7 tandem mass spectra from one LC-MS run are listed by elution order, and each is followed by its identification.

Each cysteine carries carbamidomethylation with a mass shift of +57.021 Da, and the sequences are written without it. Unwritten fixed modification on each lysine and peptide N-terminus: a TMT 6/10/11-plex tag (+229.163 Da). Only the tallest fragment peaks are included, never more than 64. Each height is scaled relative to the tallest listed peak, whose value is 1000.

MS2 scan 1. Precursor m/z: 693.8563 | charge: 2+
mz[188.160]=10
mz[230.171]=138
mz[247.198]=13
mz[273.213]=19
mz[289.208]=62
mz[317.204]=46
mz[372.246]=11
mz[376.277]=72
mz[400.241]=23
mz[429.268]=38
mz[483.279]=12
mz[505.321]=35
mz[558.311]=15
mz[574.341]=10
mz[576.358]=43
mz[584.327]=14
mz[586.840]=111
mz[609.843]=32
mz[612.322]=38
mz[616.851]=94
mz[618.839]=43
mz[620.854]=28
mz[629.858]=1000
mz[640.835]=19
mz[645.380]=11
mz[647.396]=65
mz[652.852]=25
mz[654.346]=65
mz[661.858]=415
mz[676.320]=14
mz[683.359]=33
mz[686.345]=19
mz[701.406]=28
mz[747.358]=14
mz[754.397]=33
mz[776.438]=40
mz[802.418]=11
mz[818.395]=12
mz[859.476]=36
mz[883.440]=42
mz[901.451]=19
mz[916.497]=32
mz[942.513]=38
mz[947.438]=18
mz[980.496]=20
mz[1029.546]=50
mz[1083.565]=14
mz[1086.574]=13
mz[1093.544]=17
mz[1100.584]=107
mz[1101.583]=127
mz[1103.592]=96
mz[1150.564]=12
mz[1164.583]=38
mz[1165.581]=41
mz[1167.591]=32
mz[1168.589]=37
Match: SM(ox)M(ox)EAAEK (90%)
Matched intensity: 30%
Bond coverage: 6 of 7
Residues whose order the peaks leave open: none
Fragment assignments: [(661.858, "parent-CH4SO^2+"), (230.171, "whole tag"), (376.277, "y1"), (647.396, "y4"), (289.208, "a1"), (317.204, "b1"), (576.358, "y3"), (776.438, "y5"), (859.476, "y6-CH4SO"), (505.321, "y2"), (400.241, "b2-CH4SO"), (947.438, "b7-CH4SO"), (747.358, "b5-CH4SO"), (676.320, "b4-CH4SO"), (818.395, "b6-CH4SO")]

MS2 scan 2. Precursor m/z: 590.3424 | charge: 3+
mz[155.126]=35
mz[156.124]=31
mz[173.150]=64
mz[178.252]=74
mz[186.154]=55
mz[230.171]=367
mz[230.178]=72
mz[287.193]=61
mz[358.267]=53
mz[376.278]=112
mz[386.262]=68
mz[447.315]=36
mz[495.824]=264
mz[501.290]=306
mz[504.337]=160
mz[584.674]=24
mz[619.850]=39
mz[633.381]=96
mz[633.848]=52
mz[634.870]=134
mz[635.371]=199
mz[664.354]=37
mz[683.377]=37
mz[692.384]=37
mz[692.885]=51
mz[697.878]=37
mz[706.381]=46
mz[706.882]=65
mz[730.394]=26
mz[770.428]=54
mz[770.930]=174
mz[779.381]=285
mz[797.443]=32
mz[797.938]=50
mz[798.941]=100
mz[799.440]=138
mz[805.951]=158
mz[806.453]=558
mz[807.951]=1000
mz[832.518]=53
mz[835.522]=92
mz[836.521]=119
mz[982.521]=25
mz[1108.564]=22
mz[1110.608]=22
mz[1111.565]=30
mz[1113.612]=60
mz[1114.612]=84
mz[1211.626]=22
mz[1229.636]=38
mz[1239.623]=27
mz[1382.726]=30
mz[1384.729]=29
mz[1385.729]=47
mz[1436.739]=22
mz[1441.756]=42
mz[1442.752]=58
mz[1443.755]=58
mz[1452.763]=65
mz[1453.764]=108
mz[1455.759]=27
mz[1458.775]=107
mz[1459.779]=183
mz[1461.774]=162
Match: GVDYDKEGAK (99%)
Matched intensity: 34%
Bond coverage: 9 of 9
Residues whose order the peaks leave open: none
Fragment assignments: [(230.171, "whole tag"), (501.290, "b3"), (779.381, "b5"), (495.824, "y5^2+"), (635.371, "y7^2+ iso1"), (504.337, "y3"), (634.870, "y7^2+"), (376.278, "y1"), (633.381, "y4"), (386.262, "b2"), (287.193, "b1"), (358.267, "a2"), (692.885, "y8^2+ iso1"), (664.354, "b4"), (683.377, "y8-H2O^2+"), (692.384, "y8^2+"), (447.315, "y2")]

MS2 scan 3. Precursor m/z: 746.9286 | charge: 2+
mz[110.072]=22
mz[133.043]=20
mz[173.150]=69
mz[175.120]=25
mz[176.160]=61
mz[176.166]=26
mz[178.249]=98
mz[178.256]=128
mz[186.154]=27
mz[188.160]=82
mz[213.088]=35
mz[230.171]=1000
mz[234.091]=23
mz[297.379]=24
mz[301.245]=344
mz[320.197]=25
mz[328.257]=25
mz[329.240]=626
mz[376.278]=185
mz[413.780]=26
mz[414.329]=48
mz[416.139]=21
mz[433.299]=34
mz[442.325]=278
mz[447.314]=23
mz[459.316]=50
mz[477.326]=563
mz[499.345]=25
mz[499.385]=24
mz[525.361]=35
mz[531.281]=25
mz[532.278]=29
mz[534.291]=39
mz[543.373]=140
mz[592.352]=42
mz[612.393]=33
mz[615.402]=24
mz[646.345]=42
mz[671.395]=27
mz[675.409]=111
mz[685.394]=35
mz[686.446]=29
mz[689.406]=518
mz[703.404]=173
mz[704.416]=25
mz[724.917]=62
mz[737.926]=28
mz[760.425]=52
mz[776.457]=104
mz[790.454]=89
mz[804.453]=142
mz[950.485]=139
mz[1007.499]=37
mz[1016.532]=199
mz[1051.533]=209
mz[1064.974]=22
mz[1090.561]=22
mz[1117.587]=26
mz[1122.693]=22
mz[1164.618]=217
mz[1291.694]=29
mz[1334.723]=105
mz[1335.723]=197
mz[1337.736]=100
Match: VITCTPDTK (99%)
Matched intensity: 76%
Bond coverage: 8 of 8
Residues whose order the peaks leave open: none
Fragment assignments: [(230.171, "whole tag"), (329.240, "b1"), (477.326, "y2"), (689.406, "y4"), (301.245, "a1"), (442.325, "b2"), (1164.618, "y8"), (1051.533, "y7"), (1016.532, "b7"), (376.278, "y1"), (703.404, "b4"), (804.453, "b5"), (543.373, "b3"), (950.485, "y6"), (675.409, "a4"), (776.457, "a5"), (790.454, "y5"), (459.316, "y2-H2O"), (414.329, "a2"), (592.352, "y3"), (685.394, "b4-H2O"), (525.361, "b3-H2O"), (213.088, "int. PD"), (737.926, "parent-H2O^2+"), (671.395, "y4-H2O"), (1117.587, "b8"), (133.043, "C(cam) immonium")]

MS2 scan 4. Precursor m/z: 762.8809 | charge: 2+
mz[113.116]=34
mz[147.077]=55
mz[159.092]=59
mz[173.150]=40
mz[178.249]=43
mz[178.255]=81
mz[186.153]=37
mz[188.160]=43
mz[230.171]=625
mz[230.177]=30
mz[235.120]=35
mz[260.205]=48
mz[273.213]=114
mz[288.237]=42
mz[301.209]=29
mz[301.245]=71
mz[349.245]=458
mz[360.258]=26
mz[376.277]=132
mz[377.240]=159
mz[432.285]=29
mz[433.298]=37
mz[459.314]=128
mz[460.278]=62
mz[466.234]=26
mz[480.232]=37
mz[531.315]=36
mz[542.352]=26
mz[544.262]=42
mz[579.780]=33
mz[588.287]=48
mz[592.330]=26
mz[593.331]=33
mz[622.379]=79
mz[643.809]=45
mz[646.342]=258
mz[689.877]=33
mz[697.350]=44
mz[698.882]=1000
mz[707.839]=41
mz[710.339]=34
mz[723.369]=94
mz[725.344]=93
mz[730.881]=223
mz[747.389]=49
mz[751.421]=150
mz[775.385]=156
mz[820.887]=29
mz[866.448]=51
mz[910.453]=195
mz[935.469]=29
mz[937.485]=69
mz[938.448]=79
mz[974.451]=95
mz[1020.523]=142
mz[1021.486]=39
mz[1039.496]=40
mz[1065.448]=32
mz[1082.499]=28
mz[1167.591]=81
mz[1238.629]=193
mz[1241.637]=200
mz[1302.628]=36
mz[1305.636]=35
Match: FM(ox)ADEYM(ox)K (90%)
Matched intensity: 42%
Bond coverage: 3 of 7
Residues whose order the peaks leave open: M2-D4, E5-M7
Fragment assignments: [(230.171, "whole tag"), (349.245, "a1"), (646.342, "b4-CH4SO"), (730.881, "parent-CH4SO^2+"), (377.240, "b1"), (775.385, "b5-CH4SO"), (751.421, "y4-CH4SO"), (376.277, "y1"), (459.314, "y2-CH4SO"), (622.379, "y3-CH4SO"), (938.448, "b6-CH4SO"), (937.485, "y6-CH4SO"), (460.278, "b2-CH4SO"), (866.448, "y5-CH4SO"), (531.315, "b3-CH4SO"), (710.339, "b4")]

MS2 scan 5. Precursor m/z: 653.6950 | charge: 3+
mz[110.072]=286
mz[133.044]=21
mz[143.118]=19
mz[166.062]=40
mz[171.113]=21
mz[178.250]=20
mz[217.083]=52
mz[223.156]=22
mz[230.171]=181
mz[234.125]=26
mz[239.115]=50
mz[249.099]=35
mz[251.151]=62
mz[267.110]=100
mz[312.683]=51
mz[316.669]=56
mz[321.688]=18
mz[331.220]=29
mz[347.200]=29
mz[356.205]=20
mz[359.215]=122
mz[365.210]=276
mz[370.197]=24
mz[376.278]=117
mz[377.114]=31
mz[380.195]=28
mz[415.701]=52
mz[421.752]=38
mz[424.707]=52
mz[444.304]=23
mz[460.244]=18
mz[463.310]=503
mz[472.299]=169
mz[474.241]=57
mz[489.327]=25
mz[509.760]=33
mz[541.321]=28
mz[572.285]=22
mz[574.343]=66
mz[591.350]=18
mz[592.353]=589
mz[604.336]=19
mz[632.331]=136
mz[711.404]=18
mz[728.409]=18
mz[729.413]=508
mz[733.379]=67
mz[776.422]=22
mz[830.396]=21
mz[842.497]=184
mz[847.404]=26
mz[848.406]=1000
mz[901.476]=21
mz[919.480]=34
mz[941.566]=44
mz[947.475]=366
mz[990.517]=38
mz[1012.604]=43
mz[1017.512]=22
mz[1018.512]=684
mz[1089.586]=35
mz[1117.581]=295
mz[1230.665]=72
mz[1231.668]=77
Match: EICTDVAVIHESK (99%)
Matched intensity: 91%
Bond coverage: 12 of 12
Residues whose order the peaks leave open: none
Fragment assignments: [(848.406, "b5"), (1018.512, "b7"), (592.353, "y3"), (729.413, "y4"), (463.310, "y2"), (947.475, "b6"), (1117.581, "b8"), (110.072, "H immonium"), (365.210, "y4^2+"), (842.497, "y5"), (230.171, "whole tag"), (472.299, "b2"), (632.331, "b3"), (359.215, "b1"), (376.278, "y1"), (267.110, "int. HE"), (1231.668, "b9 iso1"), (1230.665, "b9"), (733.379, "b4"), (574.343, "y3-H2O"), (251.151, "int. IH"), (217.083, "int. TD"), (239.115, "int. HE-CO"), (941.566, "y6"), (1012.604, "y7"), (990.517, "a7"), (421.752, "y5^2+"), (249.099, "int. HE-H2O"), (1089.586, "a8"), (919.480, "a6"), (377.114, "int. CTD"), (331.220, "a1"), (380.195, "int. IHE"), (444.304, "a2"), (223.156, "y2-H2O^2+"), (830.396, "b5-H2O"), (171.113, "int. VA"), (133.044, "C(cam) immonium"), (356.205, "y4-H2O^2+"), (143.118, "int. VA-CO"), (604.336, "a3"), (711.404, "y4-H2O")]

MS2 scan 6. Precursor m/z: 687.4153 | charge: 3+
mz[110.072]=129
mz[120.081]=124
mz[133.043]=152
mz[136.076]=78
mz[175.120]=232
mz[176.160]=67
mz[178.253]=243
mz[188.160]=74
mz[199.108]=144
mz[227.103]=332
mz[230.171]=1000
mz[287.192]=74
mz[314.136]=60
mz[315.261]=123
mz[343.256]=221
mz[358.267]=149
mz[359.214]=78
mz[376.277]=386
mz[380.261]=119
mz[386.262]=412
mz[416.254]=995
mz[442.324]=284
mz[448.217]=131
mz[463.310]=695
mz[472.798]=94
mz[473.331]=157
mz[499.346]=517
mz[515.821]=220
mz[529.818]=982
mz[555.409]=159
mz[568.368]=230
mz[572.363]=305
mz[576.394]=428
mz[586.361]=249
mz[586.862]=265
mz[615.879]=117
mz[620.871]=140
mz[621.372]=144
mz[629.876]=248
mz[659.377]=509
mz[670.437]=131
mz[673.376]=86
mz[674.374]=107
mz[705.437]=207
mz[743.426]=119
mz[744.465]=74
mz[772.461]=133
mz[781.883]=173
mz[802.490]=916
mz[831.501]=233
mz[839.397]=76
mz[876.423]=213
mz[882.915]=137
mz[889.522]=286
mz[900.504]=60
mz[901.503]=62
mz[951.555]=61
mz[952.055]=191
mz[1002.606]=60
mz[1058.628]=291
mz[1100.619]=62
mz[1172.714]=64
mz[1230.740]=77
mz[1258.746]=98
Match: EKDINLSPEISK (99%)
Matched intensity: 57%
Bond coverage: 10 of 11
Residues whose order the peaks leave open: K2-D3
Fragment assignments: [(230.171, "whole tag"), (416.254, "b3^2+"), (529.818, "b5^2+"), (802.490, "y5"), (463.310, "y2"), (576.394, "y3"), (376.277, "y1"), (227.103, "int. PE"), (1058.628, "b5"), (889.522, "y6"), (586.862, "b6^2+ iso1"), (586.361, "b6^2+"), (629.876, "b7^2+"), (831.501, "b3"), (705.437, "y4"), (358.267, "y1-H2O"), (621.372, "b7-H2O^2+ iso1"), (199.108, "int. PE-CO"), (620.871, "b7-H2O^2+"), (1258.746, "b7"), (472.798, "b4^2+"), (359.214, "b1"), (1002.606, "y7"), (314.136, "int. SPE")]

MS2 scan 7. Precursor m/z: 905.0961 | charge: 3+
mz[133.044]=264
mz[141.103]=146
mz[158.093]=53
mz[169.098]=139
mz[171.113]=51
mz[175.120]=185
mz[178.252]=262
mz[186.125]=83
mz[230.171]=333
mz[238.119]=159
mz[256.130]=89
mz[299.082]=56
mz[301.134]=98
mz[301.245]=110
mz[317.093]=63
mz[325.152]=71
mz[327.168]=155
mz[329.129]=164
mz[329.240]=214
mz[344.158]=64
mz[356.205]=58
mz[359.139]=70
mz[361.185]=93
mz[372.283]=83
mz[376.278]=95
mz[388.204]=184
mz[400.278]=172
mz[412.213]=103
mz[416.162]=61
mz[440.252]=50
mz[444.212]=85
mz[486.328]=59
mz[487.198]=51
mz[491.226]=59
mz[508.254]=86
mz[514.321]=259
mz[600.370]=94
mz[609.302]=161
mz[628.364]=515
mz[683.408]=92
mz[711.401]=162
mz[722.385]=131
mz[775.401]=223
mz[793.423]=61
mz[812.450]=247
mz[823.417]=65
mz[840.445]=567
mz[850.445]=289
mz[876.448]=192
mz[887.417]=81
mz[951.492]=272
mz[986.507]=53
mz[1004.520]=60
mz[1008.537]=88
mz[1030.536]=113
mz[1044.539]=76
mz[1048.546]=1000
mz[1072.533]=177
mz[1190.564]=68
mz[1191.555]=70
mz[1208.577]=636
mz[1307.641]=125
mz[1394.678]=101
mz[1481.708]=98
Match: VANNM(ox)EPACSSVCPTGALTFGER (99%)
Matched intensity: 81%
Bond coverage: 19 of 22
Residues whose order the peaks leave open: E6-A8, G21-E22
Fragment assignments: [(1048.546, "y10"), (1208.577, "y11"), (840.445, "b6-CH4SO"), (628.364, "b4"), (230.171, "whole tag"), (850.445, "y8"), (951.492, "y9"), (133.044, "C(cam) immonium"), (514.321, "b3"), (775.401, "b5"), (329.240, "b1"), (175.120, "y1"), (1072.533, "b8"), (400.278, "b2"), (329.129, "int. PAC"), (711.401, "b5-CH4SO"), (609.302, "y5"), (238.119, "int. PTG-H2O"), (327.168, "int. PTGA"), (141.103, "int. PA-CO"), (169.098, "int. PA"), (722.385, "y6"), (1307.641, "y12"), (1030.536, "y10-H2O"), (301.245, "a1"), (1394.678, "y13"), (1481.708, "y14"), (600.370, "a4"), (361.185, "y3"), (256.130, "int. PTG"), (1008.537, "b8-CH4SO"), (508.254, "y4"), (372.283, "a2"), (887.417, "b6-NH3"), (1044.539, "a8"), (359.139, "int. CPT"), (1191.555, "y11-NH3"), (1190.564, "y11-H2O"), (344.158, "y3-NH3"), (416.162, "int. PACS"), (793.423, "y7"), (491.226, "y4-NH3"), (486.328, "a3"), (158.093, "y1-NH3"), (440.252, "int. PTGAL")]

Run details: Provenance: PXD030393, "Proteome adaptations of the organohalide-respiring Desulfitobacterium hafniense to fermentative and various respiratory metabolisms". The origin of the sample is Desulfitobacterium hafniense DCB-2. Cell pellets sonicated, SDS-solubilised, FASP digestion with Lys-C/trypsin, TMT10plex labelling, pooled, OFF-Gel fractionation into 12 fractions; nano RP C18 LC on Orbitrap Fusion Lumos, top-speed DDA with HCD. Recorded for this sample: strain: DCB-2; material: cells; extract: OFF-Gel peptide fraction; fraction: 02. Protease used: trypsin. Data were collected with HCD fragmentation on Orbitrap Fusion Lumos.